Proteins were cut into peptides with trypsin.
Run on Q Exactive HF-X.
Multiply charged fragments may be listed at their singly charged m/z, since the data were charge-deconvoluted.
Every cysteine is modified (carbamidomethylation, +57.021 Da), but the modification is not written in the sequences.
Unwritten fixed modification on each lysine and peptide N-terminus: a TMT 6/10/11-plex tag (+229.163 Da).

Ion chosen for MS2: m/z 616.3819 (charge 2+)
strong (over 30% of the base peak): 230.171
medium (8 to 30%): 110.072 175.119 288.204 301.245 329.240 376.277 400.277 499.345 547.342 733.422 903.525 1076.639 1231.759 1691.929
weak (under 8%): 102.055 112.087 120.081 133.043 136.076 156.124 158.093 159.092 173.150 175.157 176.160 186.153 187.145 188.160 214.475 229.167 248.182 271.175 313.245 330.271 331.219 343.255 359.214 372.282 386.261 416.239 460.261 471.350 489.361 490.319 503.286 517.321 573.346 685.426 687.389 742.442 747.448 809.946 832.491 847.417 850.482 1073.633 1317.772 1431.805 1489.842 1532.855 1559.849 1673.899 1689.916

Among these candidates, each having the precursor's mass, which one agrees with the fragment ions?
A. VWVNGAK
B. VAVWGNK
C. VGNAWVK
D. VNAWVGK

Select B (VAVWGNK). Matches among the b and y ions: 3 for A, 11 for B, 4 for C and 3 for D.

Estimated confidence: 99%
Fragment matches:
159.092,imm W
230.171,intact tag
301.245,a(1)
329.240,b(1)
372.282,a(2)
376.277,y(1)
400.277,b(2)
471.350,a(3)
490.319,y(2)
499.345,b(3)
547.342,y(3)
685.426,b(4)
733.422,y(4)
742.442,b(5)
832.491,y(5)
903.525,y(6)
1231.759,precursor